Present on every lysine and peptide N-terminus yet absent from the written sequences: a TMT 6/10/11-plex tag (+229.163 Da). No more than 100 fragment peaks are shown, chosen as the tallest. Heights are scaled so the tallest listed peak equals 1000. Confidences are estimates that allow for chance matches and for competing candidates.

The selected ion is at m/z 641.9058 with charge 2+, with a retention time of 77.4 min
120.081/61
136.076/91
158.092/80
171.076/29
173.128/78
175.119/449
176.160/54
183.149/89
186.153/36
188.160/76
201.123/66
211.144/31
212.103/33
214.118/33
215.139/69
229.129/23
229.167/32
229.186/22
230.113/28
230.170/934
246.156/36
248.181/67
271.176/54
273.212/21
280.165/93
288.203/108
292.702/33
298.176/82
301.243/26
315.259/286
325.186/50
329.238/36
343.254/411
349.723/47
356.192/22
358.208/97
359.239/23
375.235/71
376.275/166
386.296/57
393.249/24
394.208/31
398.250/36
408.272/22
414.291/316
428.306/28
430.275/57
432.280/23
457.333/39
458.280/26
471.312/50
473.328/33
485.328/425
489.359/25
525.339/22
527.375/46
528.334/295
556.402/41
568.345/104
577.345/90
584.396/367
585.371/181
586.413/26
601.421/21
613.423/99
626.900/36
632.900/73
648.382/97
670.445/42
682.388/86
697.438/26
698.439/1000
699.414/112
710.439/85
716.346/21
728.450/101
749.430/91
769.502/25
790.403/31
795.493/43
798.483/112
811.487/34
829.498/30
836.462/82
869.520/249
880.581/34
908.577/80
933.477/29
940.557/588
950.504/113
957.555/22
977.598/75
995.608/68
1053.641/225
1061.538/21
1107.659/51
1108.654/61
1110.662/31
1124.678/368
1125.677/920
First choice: LAAVNPISIR - 0.99
Modifications: only the fixed ones; Formula: C55[13C]4H104N15[15N]O15; Share of listed intensity explained: 62%; Source protein: Probable 2-oxoadipate dehydrogenase complex component E1 homolog (Oadh, Q9VA02); Protein positions: 70-79; Species: Drosophila melanogaster; Neutral mass: 1281.797 Da; Order not fixed by the main ion series: none
Interpreted peaks:
y1	175.119
y2	288.203
y3	375.235
y5	585.371
y6	699.414
y7	798.483
y8	869.520
y9	940.557
b1	343.254
b2	414.291
b3	485.328
b4	584.396
b5	698.439
b6	795.493
b7	908.577
b8	995.608
y1-NH3	158.092
y2-NH3	271.176
y3-NH3	358.208
y5-NH3	568.345
y6-NH3	682.388
b8-H2O	977.598
a1	315.259
a2	386.296
a3	457.333
a4	556.402
a5	670.445
a7	880.581
p-H2O^2	632.900
int. IS-CO	173.128
int. PI-CO	183.149
int. IS	201.123
int. PI	211.144
int. NP	212.103
int. VN	214.118
int. PIS-H2O	280.165
int. PIS	298.176
int. NPI	325.186
int. AAVN	356.192
whole tag	230.170

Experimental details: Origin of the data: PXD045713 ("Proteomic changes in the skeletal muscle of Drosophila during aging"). Sampled organism(s): Drosophila melanogaster. Sample details: run type: fraction series; strain: w1118; material: thorax (skeletal muscle), male; mixed conditions: age 1 week and 8 weeks; fraction: 10. Peptides were produced with trypsin as the protease. Note that the data were acquired on Orbitrap Fusion with HCD fragmentation.